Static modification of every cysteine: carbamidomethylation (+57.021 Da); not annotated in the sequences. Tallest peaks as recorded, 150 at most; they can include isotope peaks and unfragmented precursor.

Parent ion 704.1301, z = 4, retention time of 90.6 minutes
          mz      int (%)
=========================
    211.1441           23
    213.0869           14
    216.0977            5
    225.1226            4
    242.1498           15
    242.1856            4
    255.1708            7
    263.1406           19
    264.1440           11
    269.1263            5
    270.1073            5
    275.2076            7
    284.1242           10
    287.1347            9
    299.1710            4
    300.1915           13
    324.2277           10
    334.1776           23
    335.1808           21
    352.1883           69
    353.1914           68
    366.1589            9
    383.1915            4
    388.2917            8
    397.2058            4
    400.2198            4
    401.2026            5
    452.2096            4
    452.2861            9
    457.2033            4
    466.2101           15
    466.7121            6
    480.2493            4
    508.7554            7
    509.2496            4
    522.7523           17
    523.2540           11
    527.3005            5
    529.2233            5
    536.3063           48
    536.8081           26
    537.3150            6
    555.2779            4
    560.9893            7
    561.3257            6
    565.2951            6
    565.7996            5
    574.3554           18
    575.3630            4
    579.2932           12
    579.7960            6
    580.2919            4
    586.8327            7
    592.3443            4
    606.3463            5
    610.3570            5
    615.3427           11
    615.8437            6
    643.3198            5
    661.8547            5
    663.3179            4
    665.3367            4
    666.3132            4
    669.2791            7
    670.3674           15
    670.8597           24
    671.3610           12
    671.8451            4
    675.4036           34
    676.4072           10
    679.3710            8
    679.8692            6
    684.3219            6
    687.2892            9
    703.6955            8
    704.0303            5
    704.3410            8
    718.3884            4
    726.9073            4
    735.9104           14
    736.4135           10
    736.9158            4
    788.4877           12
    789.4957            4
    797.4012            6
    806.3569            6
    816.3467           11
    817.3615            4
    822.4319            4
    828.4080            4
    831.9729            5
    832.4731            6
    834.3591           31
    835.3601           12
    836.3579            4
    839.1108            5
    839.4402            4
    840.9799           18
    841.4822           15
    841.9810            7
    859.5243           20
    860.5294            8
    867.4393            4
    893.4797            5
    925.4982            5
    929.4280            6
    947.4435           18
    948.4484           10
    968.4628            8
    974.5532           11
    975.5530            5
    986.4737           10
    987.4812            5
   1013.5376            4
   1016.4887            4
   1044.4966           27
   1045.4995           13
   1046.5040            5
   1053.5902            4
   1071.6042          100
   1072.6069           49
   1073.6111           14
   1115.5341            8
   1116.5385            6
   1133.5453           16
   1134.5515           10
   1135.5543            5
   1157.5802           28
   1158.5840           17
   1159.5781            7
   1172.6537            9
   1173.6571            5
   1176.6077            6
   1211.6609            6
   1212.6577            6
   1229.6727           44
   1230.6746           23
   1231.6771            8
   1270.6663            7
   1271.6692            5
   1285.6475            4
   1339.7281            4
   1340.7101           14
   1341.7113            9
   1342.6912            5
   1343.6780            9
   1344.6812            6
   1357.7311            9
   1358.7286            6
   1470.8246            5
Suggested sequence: SVIPMHYGTFPLLQGTPDALTGELKK, probability 0.99
Modifications: none | Error: +2.8 ppm | Matched intensity: 59% | From protein: UPF0173 metal-dependent hydrolase MXAN_1394 (MXAN_1394, Q1DCH2) | Location: 236-261 | Organism: Myxococcus xanthus | Residues the ladder does not order: S1-I3, P4-Y7, G8-T9, P11-L12, G22-E23
Ions assigned: int. IP (211.1441) | int. PD (213.0869) | int. LQ (242.1498) | int. LK (242.1856) | int. QGT-H2O (269.1263) | y2 (275.2076) | int. PDA (284.1242) | int. QGT (287.1347) | int. LQG (299.1710) | b3 (300.1915) | int. PLL (324.2277) | int. PMH (366.1589) | y3 (388.2917) | int. PDAL (397.2058) | int. LQGT (400.2198) | int. DALT (401.2026) | int. PLLQ (452.2861) | y10-H2O++ (527.3005) | int. PMHY (529.2233) | y10++ (536.3063) | y10++ iso1 (536.8081) | y10++ iso2 (537.3150) | int. PDALTG (555.2779) | y16+++ (560.9893) | y16+++ iso1 (561.3257) | y5 (574.3554) | y5 iso1 (575.3630) | y11++ (586.8327) | int. PLLQGT (610.3570) | y12++ (615.3427) | y12++ iso1 (615.8437) | y13-H2O++ (670.3674) | y13-NH3++ (670.8597) | y13-NH3++ iso1 (671.3610) | y6 (675.4036) | y6 iso1 (676.4072) | y13++ (679.3710) | y13++ iso1 (679.8692) | int. PMHYGT (687.2892) | y14-H2O++ (726.9073) | y14++ (735.9104) | y14++ iso1 (736.4135) | y14++ iso2 (736.9158) | y7 (788.4877) | y7 iso1 (789.4957) | b7 (828.4080) | y16-H2O++ (831.9729) | y16-NH3++ (832.4731) | y16++ (840.9799) | y16++ iso1 (841.4822) | y16++ iso2 (841.9810) | y8 (859.5243) | y8 iso1 (860.5294) | b9-H2O (968.4628) | y9 (974.5532) | y9 iso1 (975.5530) | b9 (986.4737) | b9 iso1 (987.4812) | y10-H2O (1053.5902) | y10 (1071.6042) | y10 iso1 (1072.6069) | y10 iso2 (1073.6111) | b10-H2O (1115.5341) | b10-H2O iso1 (1116.5385) | b10 (1133.5453) | b10 iso1 (1134.5515) | b10 iso2 (1135.5543) | y11 (1172.6537) | y11 iso1 (1173.6571) | y12-H2O (1211.6609) | y12-H2O iso1 (1212.6577) | y12 (1229.6727) | y12 iso1 (1230.6746) | y12 iso2 (1231.6771) | y13-H2O (1339.7281) | y13-NH3 (1340.7101) | y13-NH3 iso1 (1341.7113) | b12 (1343.6780) | b12 iso1 (1344.6812) | y13 (1357.7311) | y13 iso1 (1358.7286) | y14 (1470.8246)

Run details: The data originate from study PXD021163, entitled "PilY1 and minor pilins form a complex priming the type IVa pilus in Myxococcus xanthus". Sample organism: Myxococcus xanthus DK 1622. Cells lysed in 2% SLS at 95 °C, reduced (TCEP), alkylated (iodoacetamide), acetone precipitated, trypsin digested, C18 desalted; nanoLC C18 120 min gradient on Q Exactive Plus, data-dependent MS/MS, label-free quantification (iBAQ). Conditions of this sample: strain: DK1622 derivative. The protease used was trypsin.